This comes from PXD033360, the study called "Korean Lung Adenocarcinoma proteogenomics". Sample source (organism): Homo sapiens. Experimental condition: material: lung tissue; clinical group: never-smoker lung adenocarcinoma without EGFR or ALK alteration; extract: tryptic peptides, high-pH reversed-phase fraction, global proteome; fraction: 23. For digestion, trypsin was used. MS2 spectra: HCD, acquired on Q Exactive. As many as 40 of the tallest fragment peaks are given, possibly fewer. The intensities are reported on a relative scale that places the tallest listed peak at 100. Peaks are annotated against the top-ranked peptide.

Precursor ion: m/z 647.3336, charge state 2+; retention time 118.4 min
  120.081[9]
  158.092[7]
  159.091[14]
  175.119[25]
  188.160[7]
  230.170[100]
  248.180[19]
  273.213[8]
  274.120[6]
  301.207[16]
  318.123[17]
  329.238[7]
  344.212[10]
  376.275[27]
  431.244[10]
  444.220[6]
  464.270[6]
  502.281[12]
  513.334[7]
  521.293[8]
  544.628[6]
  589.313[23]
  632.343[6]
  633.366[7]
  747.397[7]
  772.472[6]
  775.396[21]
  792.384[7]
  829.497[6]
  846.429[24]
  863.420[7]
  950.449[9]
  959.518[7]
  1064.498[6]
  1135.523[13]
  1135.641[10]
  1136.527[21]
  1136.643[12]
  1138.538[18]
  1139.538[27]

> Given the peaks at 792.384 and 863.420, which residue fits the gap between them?
The residue mass of alanine (A) is 71.037, which matches the gap of 71.036.

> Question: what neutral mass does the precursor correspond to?
The neutral mass is 1292.653 Da, from (m/z − 1.00728) × 2.

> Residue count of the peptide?
9 amino acid residues.

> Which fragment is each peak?
| m/z | ion |
|---|---|
| 158.092 | y1-NH3 |
| 159.091 | immonium W |
| 175.119 | y1 |
| 230.170 | intact tag |
| 318.123 | y2-NH3 |
| 344.212 | b1 |
| 431.244 | b2 |
| 502.281 | b3 |
| 589.313 | b4 |
| 747.397 | a5 |
| 775.396 | b5 |
| 792.384 | y6 |
| 846.429 | b6 |
| 863.420 | y7 |
| 950.449 | y8 |
| 959.518 | b7 |

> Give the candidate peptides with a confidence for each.
(+229.16)-NSASWALC(+57.02)R, firm

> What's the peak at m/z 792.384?
The identity of the m/z 792.384 peak is y6: the last 6 residues (SWALCR), charge 1+.